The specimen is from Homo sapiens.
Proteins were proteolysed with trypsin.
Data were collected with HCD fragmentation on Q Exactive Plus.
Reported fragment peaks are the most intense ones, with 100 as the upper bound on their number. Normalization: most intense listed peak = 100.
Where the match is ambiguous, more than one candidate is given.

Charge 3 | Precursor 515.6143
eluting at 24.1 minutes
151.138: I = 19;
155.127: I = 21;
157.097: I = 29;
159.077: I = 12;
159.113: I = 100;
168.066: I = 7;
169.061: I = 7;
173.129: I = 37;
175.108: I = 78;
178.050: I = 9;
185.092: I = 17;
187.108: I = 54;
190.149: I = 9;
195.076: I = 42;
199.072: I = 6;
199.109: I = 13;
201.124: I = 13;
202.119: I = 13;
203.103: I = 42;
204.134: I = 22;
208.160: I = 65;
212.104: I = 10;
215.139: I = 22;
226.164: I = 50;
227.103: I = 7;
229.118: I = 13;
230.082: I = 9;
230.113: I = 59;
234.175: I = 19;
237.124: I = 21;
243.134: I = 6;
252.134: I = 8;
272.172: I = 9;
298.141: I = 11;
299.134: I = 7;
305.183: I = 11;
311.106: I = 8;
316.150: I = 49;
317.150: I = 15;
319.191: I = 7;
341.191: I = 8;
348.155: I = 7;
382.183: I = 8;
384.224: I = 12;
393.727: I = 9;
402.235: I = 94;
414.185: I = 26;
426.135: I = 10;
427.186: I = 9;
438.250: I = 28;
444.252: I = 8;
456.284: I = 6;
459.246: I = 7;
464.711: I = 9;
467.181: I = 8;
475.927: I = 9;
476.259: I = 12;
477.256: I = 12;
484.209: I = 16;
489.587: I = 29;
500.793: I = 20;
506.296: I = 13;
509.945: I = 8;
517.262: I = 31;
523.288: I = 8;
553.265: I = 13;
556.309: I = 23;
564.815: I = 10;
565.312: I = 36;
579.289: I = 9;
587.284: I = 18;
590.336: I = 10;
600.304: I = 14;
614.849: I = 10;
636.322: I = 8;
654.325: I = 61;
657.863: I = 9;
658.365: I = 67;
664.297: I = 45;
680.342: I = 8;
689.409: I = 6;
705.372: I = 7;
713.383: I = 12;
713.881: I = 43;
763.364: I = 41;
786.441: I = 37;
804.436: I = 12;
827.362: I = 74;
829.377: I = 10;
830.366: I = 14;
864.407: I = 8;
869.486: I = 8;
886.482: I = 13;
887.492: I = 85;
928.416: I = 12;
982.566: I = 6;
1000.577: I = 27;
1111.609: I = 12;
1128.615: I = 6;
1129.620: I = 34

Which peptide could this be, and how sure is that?
TQSVEITK[Label:2H(4)]TDTEGK[Label:2H(4)] [99%]

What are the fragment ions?
| m/z | ion |
|---|---|
| 151.138 | y(1) |
| 190.149 | y(2)-18 |
| 202.119 | a(2) |
| 208.160 | y(2) |
| 212.104 | b(2)-18 |
| 230.113 | b(2) |
| 298.141 | internal SVE-18 |
| 299.134 | b(3)-18 |
| 316.150 | internal SVE |
| 317.150 | b(3) |
| 319.191 | y(3)-18 |
| 393.727 | y(7)(2+) |
| 438.250 | y(4) |
| 444.252 | y(8)(2+) |
| 500.793 | y(9)(2+) |
| 556.309 | y(10)-18(2+) |
| 565.312 | y(10)(2+) |
| 614.849 | y(11)(2+) |
| 654.325 | y(6) |
| 658.365 | y(12)(2+) |
| 713.383 | y(13)-18(2+) |
| 713.881 | y(13)-17(2+) |
| 786.441 | y(7) |
| 869.486 | y(8)-18 |
| 887.492 | y(8) |
| 982.566 | y(9)-18 |
| 1000.577 | y(9) |
| 1111.609 | y(10)-18 |
| 1129.620 | y(10) |

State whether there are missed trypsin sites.
Count: 0.